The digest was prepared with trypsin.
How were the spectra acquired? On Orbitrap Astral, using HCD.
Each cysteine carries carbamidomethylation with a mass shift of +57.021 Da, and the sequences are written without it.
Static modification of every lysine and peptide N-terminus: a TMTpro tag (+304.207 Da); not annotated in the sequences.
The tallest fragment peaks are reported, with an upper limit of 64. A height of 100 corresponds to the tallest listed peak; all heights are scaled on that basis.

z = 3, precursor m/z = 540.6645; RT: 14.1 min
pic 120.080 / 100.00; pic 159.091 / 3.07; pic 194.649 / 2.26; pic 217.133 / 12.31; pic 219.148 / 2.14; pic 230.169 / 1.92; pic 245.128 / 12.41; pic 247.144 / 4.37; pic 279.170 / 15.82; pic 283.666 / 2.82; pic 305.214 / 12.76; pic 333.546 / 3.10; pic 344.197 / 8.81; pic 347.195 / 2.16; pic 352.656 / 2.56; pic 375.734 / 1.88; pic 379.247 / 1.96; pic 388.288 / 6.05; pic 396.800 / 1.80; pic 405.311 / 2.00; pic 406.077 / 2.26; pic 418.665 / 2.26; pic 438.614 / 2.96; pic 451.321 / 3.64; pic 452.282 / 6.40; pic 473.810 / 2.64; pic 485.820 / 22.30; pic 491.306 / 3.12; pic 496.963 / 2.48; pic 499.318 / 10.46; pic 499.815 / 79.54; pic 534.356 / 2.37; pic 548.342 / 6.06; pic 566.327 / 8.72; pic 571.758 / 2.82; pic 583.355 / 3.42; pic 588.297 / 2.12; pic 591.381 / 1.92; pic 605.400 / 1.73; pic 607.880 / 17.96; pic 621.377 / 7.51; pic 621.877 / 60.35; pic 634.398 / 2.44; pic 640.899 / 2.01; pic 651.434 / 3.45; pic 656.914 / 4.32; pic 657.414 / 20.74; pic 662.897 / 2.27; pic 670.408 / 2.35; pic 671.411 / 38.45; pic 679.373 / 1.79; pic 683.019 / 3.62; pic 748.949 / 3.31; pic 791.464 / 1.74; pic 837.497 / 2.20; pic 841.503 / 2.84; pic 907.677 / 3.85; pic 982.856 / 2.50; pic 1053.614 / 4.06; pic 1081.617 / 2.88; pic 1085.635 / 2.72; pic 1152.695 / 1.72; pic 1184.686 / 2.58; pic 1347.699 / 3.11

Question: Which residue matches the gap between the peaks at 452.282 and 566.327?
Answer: The gap amounts to 114.045; the matching residue is asparagine (N) at residue mass 114.043.

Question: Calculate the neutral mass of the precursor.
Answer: Taking the proton mass 1.00728 off the m/z and then multiplying by 3 gives 1618.972 Da.

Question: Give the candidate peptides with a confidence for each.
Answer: FNKPFVFL
Chance of being right: 99%

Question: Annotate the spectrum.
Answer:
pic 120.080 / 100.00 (imm(F)); pic 159.091 / 3.07 (none); pic 194.649 / 2.26 (none); pic 217.133 / 12.31 (int. PF-28); pic 219.148 / 2.14 (int. FV-28); pic 230.169 / 1.92 (none); pic 245.128 / 12.41 (int. PF); pic 247.144 / 4.37 (int. FV); pic 279.170 / 15.82 (y2); pic 283.666 / 2.82 (none); pic 305.214 / 12.76 (tag ion); pic 333.546 / 3.10 (none); pic 344.197 / 8.81 (int. PFV); pic 347.195 / 2.16 (none); pic 352.656 / 2.56 (none); pic 375.734 / 1.88 (none); pic 379.247 / 1.96 (none); pic 388.288 / 6.05 (none); pic 396.800 / 1.80 (none); pic 405.311 / 2.00 (none); pic 406.077 / 2.26 (none); pic 418.665 / 2.26 (none); pic 438.614 / 2.96 (none); pic 451.321 / 3.64 (none); pic 452.282 / 6.40 (b1); pic 473.810 / 2.64 (none); pic 485.820 / 22.30 (none); pic 491.306 / 3.12 (b3-17^2+); pic 496.963 / 2.48 (none); pic 499.318 / 10.46 (none); pic 499.815 / 79.54 (b3^2+); pic 534.356 / 2.37 (none); pic 548.342 / 6.06 (b4^2+); pic 566.327 / 8.72 (b2); pic 571.758 / 2.82 (none); pic 583.355 / 3.42 (none); pic 588.297 / 2.12 (none); pic 591.381 / 1.92 (none); pic 605.400 / 1.73 (none); pic 607.880 / 17.96 (none); pic 621.377 / 7.51 (none); pic 621.877 / 60.35 (b5^2+); pic 634.398 / 2.44 (none); pic 640.899 / 2.01 (none); pic 651.434 / 3.45 (none); pic 656.914 / 4.32 (none); pic 657.414 / 20.74 (none); pic 662.897 / 2.27 (b6-17^2+); pic 670.408 / 2.35 (none); pic 671.411 / 38.45 (b6^2+); pic 679.373 / 1.79 (none); pic 683.019 / 3.62 (none); pic 748.949 / 3.31 (none); pic 791.464 / 1.74 (none); pic 837.497 / 2.20 (none); pic 841.503 / 2.84 (none); pic 907.677 / 3.85 (none); pic 982.856 / 2.50 (none); pic 1053.614 / 4.06 (none); pic 1081.617 / 2.88 (none); pic 1085.635 / 2.72 (none); pic 1152.695 / 1.72 (none); pic 1184.686 / 2.58 (none); pic 1347.699 / 3.11 (none)

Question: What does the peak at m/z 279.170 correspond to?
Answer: The peak at m/z 279.170 comes from y2, that is, the last 2 residues (FL), charge 1+.

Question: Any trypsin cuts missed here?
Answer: No.

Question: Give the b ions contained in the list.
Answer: b1, b2, b3, b4, b5 and b6.